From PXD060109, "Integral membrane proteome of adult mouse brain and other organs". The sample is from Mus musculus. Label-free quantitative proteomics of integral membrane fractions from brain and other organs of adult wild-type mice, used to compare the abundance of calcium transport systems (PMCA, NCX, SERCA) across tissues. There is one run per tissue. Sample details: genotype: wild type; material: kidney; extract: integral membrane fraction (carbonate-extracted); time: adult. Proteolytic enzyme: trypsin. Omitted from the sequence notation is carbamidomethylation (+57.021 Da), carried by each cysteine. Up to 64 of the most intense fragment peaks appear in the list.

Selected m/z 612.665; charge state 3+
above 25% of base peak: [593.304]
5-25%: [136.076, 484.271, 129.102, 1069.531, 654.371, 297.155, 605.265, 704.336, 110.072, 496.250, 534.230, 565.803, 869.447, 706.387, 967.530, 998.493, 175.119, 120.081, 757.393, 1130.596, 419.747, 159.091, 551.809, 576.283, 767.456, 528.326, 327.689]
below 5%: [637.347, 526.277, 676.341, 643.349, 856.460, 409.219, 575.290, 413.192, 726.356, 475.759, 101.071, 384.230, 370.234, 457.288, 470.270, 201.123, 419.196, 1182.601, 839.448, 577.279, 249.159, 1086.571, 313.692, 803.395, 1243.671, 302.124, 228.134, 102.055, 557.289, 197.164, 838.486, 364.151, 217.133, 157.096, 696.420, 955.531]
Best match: KLFQHIAEYLPSYAR
Certainty: 99%
Modifications: none; Matched intensity: 68%; Bond coverage: 9 of 14; Source protein: Long-chain fatty acid transport protein 2 (Slc27a2, O35488); Location: 541-555; Order taken from the database: K1-H5, Y13-A14
Peak labels: 593.304 (y5); 136.076 (Imm-Y); 484.271 (b8++); 1069.531 (y9); 654.371 (b5); 297.155 (y5++); 110.072 (Imm-H); 496.250 (y4); 565.803 (b9++); 869.447 (y7); 706.387 (y6); 967.530 (b8); 998.493 (y8); 175.119 (y1); 120.081 (Imm-F); 1130.596 (b9); 419.747 (b7++); 767.456 (b6); 327.689 (b5++); 637.347 (b5-NH3); 526.277 (internal LFQH); 409.219 (y3); 575.290 (y5-H2O); 413.192 (internal FQH); 475.759 (b8-NH3++); 101.071 (Imm-Q); 384.230 (b6++); 1243.671 (b10); 102.055 (Imm-E); 557.289 (b9-NH3++); 838.486 (b7); 364.151 (internal AEY)